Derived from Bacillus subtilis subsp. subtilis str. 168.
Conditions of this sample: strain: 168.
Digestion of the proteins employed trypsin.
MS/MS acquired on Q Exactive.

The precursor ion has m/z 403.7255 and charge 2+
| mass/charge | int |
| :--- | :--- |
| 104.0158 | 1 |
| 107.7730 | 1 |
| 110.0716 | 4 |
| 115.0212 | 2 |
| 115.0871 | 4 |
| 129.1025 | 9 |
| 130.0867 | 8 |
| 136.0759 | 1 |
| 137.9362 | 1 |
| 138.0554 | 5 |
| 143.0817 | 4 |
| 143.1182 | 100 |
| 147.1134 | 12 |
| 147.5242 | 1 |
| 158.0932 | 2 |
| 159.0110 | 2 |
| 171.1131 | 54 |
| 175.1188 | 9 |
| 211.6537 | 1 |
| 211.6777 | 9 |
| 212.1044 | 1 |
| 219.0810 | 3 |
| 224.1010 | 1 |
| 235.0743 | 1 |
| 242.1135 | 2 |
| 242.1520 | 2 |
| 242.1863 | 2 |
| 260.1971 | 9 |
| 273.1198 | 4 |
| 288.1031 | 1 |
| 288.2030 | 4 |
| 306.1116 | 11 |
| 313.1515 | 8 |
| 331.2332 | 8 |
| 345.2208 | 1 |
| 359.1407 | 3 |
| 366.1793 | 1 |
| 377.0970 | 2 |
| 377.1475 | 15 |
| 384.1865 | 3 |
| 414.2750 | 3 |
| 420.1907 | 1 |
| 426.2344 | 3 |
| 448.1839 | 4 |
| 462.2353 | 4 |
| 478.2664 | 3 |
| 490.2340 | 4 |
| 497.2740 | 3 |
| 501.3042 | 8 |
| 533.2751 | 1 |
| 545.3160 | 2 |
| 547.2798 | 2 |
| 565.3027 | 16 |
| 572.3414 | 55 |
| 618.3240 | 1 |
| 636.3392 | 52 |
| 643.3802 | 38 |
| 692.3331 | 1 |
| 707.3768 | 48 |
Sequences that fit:
1. VAASM[+15.9949]ALK	99%
Modifications: oxidation on M5
Molecular formula: C34H63N9O11S
Monoisotopic mass: 805.4368 Da
Share of listed intensity explained: 83%
Bonds covered: 7 of 7
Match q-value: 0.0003
Source protein: Elongation factor G (fusA, P80868)
Location: 582-589
Taxon: Bacillus subtilis
Observed mass: 805.436 Da
Stretches of unproven order: none
Peak assignments: [(143.1182, "a2"), (572.3414, "y6-CH4SO"), (171.1131, "b2"), (636.3392, "y6"), (707.3768, "y7"), (643.3802, "y7-CH4SO"), (565.3027, "y5"), (377.1475, "internal-AASM[+15.9949]"), (147.1134, "y1"), (306.1116, "internal-ASM[+15.9949]"), (129.1025, "y1-H2O"), (260.1971, "y2"), (501.3042, "y5-CH4SO"), (130.0867, "y1-NH3"), (331.2332, "y3"), (115.0871, "internal-AA-CO"), (143.0817, "internal-AA"), (478.2664, "y4"), (219.0810, "internal-M[+15.9949]A"), (414.2750, "y4-CH4SO"), (242.1863, "y2-H2O"), (242.1520, "b3"), (618.3240, "y6-H2O"), (235.0743, "internal-SM[+15.9949]"), (288.1031, "internal-ASM[+15.9949]-H2O")]